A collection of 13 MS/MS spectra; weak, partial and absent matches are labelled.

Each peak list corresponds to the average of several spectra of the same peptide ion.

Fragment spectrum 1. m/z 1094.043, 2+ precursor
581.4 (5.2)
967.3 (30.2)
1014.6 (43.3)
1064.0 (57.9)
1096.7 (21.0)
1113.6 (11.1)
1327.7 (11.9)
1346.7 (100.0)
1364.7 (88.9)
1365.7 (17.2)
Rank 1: [+28.0313]-GMDVVDM[+15.9949]GN[+0.9840]PLSVPVGGATLGR
Estimated confidence: 0.35
Alternative assignments: [+28.0313]-GM[+15.9949]DVVDMGN[+0.9840]PLSVPVGGATLGR - 0.20
Positional isomers that this scan does not fully resolve.
Assigned peaks, taking the likeliest candidate: -

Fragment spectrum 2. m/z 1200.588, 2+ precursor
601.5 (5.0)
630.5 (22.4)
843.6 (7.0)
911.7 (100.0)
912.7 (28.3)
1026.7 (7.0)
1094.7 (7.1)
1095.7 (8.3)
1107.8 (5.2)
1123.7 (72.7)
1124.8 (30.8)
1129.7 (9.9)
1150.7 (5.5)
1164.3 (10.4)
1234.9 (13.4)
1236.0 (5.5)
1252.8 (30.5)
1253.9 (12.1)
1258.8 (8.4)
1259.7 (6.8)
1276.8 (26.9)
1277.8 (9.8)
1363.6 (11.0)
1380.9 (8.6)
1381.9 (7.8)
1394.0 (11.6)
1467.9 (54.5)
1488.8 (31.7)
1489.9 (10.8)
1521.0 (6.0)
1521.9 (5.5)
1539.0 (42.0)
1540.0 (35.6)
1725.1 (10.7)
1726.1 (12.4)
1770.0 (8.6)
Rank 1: LGFDLESVASQEPDPALGN[+0.9840]GGLGR
Estimated confidence: 0.60
Alternative assignments: LGFDLESVASQ[+0.9840]EPDPALGNGGLGR - 0.30
Positional isomers that this scan does not fully resolve.
Assigned peaks, taking the likeliest candidate: y10 = 912.7, y12 = 1124.8, y16 = 1540.0, y18 = 1726.1, b12 = 1276.8, b14 = 1488.8, b17 = 1770.0, y12-NH3 = 1107.8, b8-H2O = 843.6, b11-H2O = 1129.7, b12-H2O = 1258.8, b12 iso1 = 1277.8, b14 iso1 = 1489.9

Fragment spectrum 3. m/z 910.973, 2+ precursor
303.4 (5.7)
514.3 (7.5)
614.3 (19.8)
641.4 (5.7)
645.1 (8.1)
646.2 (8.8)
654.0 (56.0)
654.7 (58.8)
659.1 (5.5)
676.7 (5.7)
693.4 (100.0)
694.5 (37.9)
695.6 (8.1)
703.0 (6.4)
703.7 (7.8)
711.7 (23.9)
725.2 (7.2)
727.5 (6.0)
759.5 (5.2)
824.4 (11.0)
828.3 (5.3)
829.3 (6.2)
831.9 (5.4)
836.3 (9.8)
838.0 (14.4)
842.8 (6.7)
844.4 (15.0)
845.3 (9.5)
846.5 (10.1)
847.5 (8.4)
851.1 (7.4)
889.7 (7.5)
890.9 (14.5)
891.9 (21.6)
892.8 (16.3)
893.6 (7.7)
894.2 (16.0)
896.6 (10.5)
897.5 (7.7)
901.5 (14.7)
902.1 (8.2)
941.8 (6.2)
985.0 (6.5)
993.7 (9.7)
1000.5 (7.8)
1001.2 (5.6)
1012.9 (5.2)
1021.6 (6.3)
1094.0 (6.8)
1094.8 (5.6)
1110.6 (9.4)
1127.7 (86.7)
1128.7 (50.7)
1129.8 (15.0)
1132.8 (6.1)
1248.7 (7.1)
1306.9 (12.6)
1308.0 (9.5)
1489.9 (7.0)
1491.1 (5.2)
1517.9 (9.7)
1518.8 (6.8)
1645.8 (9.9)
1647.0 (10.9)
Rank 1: [+28.0313]-QLEDGRTLADYNIQ[+0.9840]K[+28.0313]
Estimated confidence: 0.90
Alternative assignments: [+28.0313]-QLEDGRTLADYN[+0.9840]IQK[+28.0313] - 0.05
Positional isomers that this scan does not fully resolve.
Assigned peaks, taking the likeliest candidate: y8 = 993.7, y11++ = 654.7, b4 = 514.3, b6 = 727.5, b8 = 941.8, b10 = 1127.7, b13 = 1517.9, b13++ = 759.5, b10-NH3 = 1110.6, a13 = 1489.9, b14 or y14-H2O = 1647.0, parent-H2O++ = 902.1, b10 iso1 = 1128.7, b13 iso1 = 1518.8

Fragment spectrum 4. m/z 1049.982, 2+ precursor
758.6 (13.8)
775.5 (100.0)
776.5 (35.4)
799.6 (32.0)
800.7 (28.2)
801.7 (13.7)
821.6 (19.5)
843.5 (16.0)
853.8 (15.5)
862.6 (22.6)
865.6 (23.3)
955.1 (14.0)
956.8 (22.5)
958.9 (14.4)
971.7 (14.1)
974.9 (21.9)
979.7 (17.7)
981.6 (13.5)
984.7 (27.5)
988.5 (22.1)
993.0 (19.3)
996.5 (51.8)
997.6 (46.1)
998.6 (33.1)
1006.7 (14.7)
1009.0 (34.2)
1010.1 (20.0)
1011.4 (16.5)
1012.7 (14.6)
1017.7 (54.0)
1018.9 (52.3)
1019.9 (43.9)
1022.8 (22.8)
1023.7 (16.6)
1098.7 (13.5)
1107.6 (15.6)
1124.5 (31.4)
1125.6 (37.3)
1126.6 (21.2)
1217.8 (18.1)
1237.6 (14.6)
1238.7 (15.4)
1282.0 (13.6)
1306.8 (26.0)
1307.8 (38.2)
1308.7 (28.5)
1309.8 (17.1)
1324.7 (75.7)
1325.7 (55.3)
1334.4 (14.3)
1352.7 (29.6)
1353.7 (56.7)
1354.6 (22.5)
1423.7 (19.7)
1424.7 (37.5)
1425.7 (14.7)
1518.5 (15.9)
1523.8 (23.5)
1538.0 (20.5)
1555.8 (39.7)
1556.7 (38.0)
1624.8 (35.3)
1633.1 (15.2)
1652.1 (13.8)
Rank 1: VFEVSLADLQ[+0.9840]NDEDNAYR
Estimated confidence: 0.40
Alternative assignments: VFEVSLADLQN[+0.9840]DEDNAYR - 0.40; VFEVSLADLQNDEDN[+0.9840]AYR - 0.15
Positional isomers that this scan does not fully resolve.
Assigned peaks, taking the likeliest candidate: y8 = 996.5, y9 = 1125.6, y10 = 1238.7, y11 = 1353.7, y12 = 1424.7, y14 = 1624.8, y15++ = 862.6, b11 = 1217.8, b8-H2O = 843.5, y9 iso1 = 1126.6, y11 iso1 = 1354.6, y12 iso1 = 1425.7

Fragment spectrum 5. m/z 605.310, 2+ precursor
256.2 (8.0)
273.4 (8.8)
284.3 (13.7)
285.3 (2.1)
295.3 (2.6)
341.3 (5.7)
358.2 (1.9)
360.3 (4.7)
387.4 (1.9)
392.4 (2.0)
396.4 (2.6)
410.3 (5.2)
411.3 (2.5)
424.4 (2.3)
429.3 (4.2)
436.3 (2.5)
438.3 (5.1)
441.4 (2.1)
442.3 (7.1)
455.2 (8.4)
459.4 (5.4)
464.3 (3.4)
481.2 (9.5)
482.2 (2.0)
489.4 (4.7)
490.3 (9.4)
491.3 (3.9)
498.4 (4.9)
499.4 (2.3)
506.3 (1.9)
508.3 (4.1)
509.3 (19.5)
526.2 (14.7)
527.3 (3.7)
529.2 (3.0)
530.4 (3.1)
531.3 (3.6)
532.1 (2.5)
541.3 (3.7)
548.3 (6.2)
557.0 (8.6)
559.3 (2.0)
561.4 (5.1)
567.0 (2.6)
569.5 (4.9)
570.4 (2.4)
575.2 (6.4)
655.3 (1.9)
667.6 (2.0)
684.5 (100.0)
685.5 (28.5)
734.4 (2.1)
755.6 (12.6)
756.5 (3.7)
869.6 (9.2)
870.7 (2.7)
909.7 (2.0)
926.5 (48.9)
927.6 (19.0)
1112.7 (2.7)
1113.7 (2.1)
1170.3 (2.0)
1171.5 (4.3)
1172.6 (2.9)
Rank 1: PWGNAPGAVANR
Estimated confidence: 0.99
Alternative assignments: none
Assigned peaks: y3 = 360.3, y4 = 459.4, y5 = 530.4, y7 = 684.5, y8 = 755.6, y9 = 869.6, y10 = 926.5, y11 = 1112.7, y11++ = 557.0, b2 = 284.3, b3 = 341.3, b4 = 455.2, b5 = 526.2, y4-H2O = 441.4, y4-NH3 = 442.3, b4-NH3 = 438.3, b5-H2O = 508.3, b5-NH3 = 509.3, b8-NH3 = 734.4, a2 = 256.2, a5 = 498.4, b5 iso1 = 527.3, y7 iso1 = 685.5, y8 iso1 = 756.5, y9 iso1 = 870.7, y10 iso1 = 927.6, y11 iso1 = 1113.7

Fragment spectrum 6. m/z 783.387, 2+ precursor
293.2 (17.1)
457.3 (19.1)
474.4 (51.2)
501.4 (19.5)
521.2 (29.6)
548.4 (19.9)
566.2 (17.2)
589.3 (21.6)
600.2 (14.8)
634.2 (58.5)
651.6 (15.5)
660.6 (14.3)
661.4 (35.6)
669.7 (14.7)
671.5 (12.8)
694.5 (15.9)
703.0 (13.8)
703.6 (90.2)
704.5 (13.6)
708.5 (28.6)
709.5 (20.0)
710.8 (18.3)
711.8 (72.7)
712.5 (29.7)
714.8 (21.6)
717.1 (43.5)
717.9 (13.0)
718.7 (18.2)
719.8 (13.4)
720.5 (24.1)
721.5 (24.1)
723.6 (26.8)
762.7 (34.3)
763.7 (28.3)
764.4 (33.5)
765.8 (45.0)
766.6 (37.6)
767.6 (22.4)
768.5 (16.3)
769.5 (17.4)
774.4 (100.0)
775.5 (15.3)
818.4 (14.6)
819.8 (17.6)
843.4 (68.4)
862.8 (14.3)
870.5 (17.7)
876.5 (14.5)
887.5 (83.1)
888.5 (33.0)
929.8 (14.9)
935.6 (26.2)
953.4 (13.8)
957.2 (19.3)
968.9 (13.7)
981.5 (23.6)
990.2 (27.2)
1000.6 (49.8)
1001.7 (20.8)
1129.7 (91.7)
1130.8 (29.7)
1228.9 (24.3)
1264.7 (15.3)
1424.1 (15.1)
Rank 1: [+28.0313]-N[+0.9840]GHVEIIANDQGNR
Estimated confidence: 0.99
Alternative assignments: none
Assigned peaks: y4 = 474.4, y5 = 589.3, y6 = 703.6, y8 = 887.5, y9 = 1000.6, y10 = 1129.7, y11 = 1228.9, b5 = 566.2, y4-NH3 = 457.3, y8-NH3 = 870.5, b5-H2O = 548.4, b6-H2O = 661.4, a6 = 651.6, y6 iso1 = 704.5, y8 iso1 = 888.5, y9 iso1 = 1001.7, y10 iso1 = 1130.8

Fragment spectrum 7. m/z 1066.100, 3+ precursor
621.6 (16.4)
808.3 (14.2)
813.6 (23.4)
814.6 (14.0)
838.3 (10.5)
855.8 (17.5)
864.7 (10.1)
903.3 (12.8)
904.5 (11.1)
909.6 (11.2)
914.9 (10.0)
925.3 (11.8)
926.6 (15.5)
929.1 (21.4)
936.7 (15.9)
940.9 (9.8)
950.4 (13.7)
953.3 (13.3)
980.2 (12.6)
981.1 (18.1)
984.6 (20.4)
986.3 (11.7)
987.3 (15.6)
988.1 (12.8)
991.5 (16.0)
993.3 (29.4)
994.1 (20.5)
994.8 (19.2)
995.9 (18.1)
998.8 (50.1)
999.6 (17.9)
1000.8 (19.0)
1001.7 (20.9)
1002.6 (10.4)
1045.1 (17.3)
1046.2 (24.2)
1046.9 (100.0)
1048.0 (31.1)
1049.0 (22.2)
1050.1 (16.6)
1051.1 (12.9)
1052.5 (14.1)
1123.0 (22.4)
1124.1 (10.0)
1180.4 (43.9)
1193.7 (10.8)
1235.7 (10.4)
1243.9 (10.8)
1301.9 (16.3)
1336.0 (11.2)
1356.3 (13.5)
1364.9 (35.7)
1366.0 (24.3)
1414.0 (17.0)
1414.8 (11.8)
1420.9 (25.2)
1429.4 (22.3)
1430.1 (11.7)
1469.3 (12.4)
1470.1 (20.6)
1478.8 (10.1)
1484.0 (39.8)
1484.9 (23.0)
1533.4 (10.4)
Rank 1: [+28.0313]-NVEGS[+79.9663]NEDEEEEIEEDGEEISEVDHAK[+28.0313]
Estimated confidence: 0.99
Alternative assignments: none
Assigned peaks: y7 = 813.6, y8 = 926.6, y15++ = 864.7, y16++ = 929.1, y17++ = 993.3, y20++ = 1180.4, y22++ = 1301.9, b7 = 838.3, b8 = 953.3, y24-H3PO4++ = 1364.9, b12 or y25-H2O++ = 1469.3, y7 iso1 = 814.6

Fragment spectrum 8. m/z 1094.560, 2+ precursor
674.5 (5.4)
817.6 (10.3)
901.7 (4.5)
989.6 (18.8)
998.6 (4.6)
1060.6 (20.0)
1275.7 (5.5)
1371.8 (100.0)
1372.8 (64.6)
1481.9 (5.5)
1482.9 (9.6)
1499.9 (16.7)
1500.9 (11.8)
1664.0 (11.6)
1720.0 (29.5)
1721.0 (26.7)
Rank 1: IPSAVGYQ[+0.9840]PTLASDLGALQ[+0.9840]ER
Estimated confidence: 0.90
Alternative assignments: none
Assigned peaks: y6 = 674.5, y9 = 989.6, y10 = 1060.6, y13 = 1371.8, y15 = 1664.0, y16 = 1721.0, b8 = 817.6, y14-H2O = 1482.9, y17-H2O++ = 901.7, b10-NH3 = 998.6, y13 iso1 = 1372.8

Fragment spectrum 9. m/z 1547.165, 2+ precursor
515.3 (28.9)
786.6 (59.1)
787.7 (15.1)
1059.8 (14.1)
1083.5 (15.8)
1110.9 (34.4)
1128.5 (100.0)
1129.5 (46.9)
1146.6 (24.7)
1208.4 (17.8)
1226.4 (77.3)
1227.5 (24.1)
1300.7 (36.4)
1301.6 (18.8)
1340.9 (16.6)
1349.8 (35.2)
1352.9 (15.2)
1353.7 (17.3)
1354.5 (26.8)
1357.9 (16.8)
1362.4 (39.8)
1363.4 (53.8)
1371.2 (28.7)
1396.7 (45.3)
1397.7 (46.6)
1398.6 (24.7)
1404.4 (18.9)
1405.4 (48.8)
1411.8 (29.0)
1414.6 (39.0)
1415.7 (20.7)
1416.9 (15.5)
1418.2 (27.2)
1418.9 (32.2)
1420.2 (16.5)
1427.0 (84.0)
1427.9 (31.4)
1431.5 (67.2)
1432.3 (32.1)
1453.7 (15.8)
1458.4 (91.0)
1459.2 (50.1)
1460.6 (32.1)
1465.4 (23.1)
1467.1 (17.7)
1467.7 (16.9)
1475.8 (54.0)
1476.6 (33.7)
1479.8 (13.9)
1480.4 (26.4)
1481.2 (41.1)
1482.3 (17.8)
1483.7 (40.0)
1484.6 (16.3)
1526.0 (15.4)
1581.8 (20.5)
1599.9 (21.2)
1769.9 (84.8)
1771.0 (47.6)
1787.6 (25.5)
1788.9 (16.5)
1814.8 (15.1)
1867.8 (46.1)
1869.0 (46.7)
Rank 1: [+28.0313]-K[+28.0313]LPVYEPSLS[+79.9663]EDEEDSGS[+79.9663]ERDNPEK[+28.0313]
Estimated confidence: 0.35
Alternative assignments: [+28.0313]-K[+28.0313]LPVYEPS[+79.9663]LSEDEEDSGS[+79.9663]ERDNPEK[+28.0313] - 0.20; [+28.0313]-K[+28.0313]LPVYEPSLS[+79.9663]EDEEDS[+79.9663]GSERDNPEK[+28.0313] - 0.15; [+28.0313]-K[+28.0313]LPVYEPS[+79.9663]LSEDEEDS[+79.9663]GSERDNPEK[+28.0313] - 0.10
Positional isomers that this scan does not fully resolve.
Assigned peaks, taking the likeliest candidate: y4 = 515.3, y10 = 1226.4, y21++ = 1300.7, b9 = 1083.5, b15 = 1867.8, y10-H3PO4 = 1128.5, y10-H2O = 1208.4, b12-H3PO4 = 1396.7, b13-H3PO4 = 1526.0, b15-H3PO4 = 1769.9, b6 or y6 = 786.6, y23-H3PO4++ or y22++ = 1349.8, y10-H3PO4 iso1 = 1129.5, y10 iso1 = 1227.5, b12-H3PO4 iso1 = 1397.7, b15-H3PO4 iso1 = 1771.0

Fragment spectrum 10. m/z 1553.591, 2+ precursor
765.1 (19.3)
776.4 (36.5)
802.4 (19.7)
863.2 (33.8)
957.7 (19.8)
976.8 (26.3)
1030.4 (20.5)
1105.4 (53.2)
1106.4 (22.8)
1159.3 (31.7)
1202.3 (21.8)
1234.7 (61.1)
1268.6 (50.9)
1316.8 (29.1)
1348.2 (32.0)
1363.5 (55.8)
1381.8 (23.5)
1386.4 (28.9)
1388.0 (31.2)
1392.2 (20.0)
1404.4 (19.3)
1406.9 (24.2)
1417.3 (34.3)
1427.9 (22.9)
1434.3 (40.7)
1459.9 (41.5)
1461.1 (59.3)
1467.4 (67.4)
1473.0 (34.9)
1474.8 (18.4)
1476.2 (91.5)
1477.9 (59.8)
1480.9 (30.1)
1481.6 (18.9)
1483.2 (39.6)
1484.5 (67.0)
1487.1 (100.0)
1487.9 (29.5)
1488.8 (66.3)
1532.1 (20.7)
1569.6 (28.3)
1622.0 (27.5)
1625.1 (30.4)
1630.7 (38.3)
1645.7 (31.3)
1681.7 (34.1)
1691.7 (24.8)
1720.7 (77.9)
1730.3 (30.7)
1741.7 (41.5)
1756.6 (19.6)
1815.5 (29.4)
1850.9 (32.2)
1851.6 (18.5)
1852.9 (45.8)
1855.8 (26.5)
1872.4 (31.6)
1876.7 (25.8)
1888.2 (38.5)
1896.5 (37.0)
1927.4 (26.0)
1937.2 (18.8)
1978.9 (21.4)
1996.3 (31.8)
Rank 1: [+28.0313]-ETGGYES[+79.9663]ES[+79.9663]EEDELEEEAEEFVPEK[+28.0313]
Estimated confidence: 0.35
Alternative assignments: [+28.0313]-ET[+79.9663]GGYESES[+79.9663]EEDELEEEAEEFVPEK[+28.0313] - 0.25; [+28.0313]-ETGGY[+79.9663]ES[+79.9663]ESEEDELEEEAEEFVPEK[+28.0313] - 0.10; [+28.0313]-ET[+79.9663]GGY[+79.9663]ESESEEDELEEEAEEFVPEK[+28.0313] - 0.10
Positional isomers that this scan does not fully resolve.
Assigned peaks, taking the likeliest candidate: y6 = 776.4, y9 = 1105.4, y10 = 1234.7, y11 = 1363.5, y14 = 1720.7, y16 = 1978.9, y24++ = 1474.8, b11 = 1386.4, b15 = 1872.4, b8-H3PO4 = 863.2, b9-H3PO4 = 1030.4, b10-H3PO4 = 1159.3, y9 iso1 = 1106.4

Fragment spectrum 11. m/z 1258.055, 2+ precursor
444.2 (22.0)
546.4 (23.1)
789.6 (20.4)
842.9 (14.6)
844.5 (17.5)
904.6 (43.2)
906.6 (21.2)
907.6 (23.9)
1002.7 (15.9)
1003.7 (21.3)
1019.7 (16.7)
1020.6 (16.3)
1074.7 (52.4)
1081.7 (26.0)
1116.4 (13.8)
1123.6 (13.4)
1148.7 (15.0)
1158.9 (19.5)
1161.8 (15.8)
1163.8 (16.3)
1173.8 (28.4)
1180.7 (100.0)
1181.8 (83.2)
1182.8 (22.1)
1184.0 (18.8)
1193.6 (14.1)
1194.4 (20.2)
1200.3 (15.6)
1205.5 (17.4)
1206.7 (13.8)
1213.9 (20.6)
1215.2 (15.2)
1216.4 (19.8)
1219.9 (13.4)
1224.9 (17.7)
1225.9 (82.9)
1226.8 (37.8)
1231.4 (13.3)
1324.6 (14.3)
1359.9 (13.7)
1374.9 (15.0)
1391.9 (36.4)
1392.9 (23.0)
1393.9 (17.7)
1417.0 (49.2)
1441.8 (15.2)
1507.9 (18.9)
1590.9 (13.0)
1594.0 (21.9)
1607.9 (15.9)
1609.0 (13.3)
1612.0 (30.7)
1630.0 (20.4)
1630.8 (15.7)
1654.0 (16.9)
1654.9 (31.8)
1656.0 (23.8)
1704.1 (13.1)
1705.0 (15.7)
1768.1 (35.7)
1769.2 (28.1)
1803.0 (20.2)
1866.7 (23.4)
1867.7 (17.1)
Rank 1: GN[+0.9840]EM[+15.9949]AEVLM[+15.9949]DFPQ[+0.9840]LTM[+15.9949]TLPDGR
Estimated confidence: 0.90
Alternative assignments: none
Assigned peaks: y4 = 444.2, y8 = 906.6, y9 = 1019.7, y10 = 1148.7, y13 = 1507.9, y14 = 1654.9, y15 = 1768.1, b10 = 1123.6, y9-NH3 = 1002.7, y12-H2O = 1374.9, b8-NH3 = 844.5, y14 iso1 = 1656.0, y15 iso1 = 1769.2

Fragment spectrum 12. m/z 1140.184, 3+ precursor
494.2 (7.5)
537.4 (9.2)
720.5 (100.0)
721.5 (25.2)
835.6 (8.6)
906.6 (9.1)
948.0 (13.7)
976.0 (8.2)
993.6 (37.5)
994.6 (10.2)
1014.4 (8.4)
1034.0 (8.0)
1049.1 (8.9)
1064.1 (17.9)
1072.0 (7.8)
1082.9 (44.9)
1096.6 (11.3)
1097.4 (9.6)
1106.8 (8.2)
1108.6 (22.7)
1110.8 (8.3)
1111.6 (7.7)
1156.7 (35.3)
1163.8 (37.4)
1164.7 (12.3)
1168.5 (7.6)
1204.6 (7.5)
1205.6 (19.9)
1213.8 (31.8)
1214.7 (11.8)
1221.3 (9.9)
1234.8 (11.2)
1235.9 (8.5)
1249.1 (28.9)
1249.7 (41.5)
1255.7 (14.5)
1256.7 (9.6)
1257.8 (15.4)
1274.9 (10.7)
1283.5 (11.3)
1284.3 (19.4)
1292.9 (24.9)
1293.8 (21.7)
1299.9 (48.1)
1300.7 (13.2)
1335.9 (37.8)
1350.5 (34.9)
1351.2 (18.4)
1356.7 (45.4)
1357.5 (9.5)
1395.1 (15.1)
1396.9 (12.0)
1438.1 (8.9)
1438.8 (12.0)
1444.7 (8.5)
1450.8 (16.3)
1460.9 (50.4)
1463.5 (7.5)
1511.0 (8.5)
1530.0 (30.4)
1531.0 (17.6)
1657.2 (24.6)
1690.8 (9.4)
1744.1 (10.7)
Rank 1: [+28.0313]-SGEPPSYLTGEFPGDYGWDTAGLSADPETFAR
Estimated confidence: 0.90
Alternative assignments: none
Assigned peaks: y4 = 494.2, y6 = 720.5, y7 = 835.6, y8 = 906.6, y9 = 993.6, y10 = 1106.8, y11 = 1163.8, y12 = 1234.8, y13 = 1335.9, y14 = 1450.8, y28++ = 1511.0, b23++ = 1213.8, b25++ = 1292.9, b26++ = 1350.5, b28++ = 1463.5, y23-H2O++ = 1221.3, b23-H2O++ = 1204.6, y6 iso1 = 721.5, y9 iso1 = 994.6, y11 iso1 = 1164.7, y12 iso1 = 1235.9

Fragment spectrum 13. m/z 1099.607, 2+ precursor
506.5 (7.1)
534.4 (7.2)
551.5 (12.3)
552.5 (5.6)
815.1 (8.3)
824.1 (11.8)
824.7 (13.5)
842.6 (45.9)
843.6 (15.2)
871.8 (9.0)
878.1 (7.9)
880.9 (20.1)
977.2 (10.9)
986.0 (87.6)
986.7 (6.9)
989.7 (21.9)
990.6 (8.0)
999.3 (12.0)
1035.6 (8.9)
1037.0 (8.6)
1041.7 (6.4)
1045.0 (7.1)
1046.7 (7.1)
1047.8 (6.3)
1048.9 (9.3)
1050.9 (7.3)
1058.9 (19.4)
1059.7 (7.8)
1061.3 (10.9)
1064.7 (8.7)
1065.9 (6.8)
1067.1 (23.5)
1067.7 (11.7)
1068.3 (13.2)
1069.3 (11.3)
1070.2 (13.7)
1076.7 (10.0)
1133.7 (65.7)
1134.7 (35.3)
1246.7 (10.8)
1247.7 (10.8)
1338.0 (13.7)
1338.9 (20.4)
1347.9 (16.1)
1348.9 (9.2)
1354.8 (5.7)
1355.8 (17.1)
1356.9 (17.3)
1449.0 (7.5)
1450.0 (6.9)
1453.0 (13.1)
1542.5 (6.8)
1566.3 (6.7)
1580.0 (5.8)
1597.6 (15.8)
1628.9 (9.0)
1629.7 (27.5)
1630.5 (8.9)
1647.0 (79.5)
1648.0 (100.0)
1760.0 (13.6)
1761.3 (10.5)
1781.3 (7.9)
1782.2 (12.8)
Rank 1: N[+0.9840]LPILPTTTIGSFPQTVELR
Estimated confidence: 0.70
Alternative assignments: NLPILPTTTIGSFPQ[+0.9840]TVELR - 0.25
Positional isomers that this scan does not fully resolve.
Assigned peaks, taking the likeliest candidate: y7 = 842.6, y8 = 989.7, y9 = 1076.7, y10 = 1133.7, y12 = 1347.9, y13 = 1449.0, y15 = 1647.0, y15++ = 824.1, y16 = 1760.0, y16++ = 880.9, y18++ = 986.0, b13 = 1356.9, b17 = 1782.2, y15-H2O++ = 815.1, b5-H2O = 534.4, b13-H2O = 1338.9, y7 iso1 = 843.6, y8 iso1 = 990.6, y10 iso1 = 1134.7, y12 iso1 = 1348.9, y13 iso1 = 1450.0, y15 iso1 = 1648.0

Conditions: The sample was obtained from Arabidopsis thaliana. Tandem mass spectra were obtained by CID. Fragment m/z values are accurate only to about 0.5.